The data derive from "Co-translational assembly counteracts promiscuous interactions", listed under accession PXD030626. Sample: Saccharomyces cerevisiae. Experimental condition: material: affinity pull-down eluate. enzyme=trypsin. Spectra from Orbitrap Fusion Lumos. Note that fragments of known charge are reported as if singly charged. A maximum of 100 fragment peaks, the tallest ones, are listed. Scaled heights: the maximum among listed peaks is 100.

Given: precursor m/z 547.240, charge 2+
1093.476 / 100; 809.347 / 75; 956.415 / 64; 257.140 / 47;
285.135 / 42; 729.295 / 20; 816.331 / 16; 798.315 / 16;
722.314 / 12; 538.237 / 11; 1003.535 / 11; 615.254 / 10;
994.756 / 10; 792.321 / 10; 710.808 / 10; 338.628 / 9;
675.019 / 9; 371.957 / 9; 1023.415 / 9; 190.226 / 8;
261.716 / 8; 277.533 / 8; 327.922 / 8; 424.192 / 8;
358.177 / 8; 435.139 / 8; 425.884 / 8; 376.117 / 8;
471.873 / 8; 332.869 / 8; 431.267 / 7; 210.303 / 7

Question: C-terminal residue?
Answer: K, that is, lysine.

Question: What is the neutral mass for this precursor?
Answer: It comes to 1092.465 Da, via (m/z − 1.00728) × 2.

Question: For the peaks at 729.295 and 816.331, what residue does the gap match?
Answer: Taking the difference yields 87.036, in agreement with serine (S), residue mass 87.032.

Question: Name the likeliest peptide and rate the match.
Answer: HFSENNSMK
Certainty: 99%

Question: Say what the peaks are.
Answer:
a2	257.140
b2	285.135
prec-H2O++	538.237
b5	615.254
y6	722.314
b6	729.295
y7-NH3	792.321
b7-H2O	798.315
y7	809.347
b7	816.331
y8	956.415
prec	1093.476

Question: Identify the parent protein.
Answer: Coatomer subunit gamma (SEC21, P32074), residues 230 to 238.

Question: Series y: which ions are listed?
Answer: y6, y7 and y8.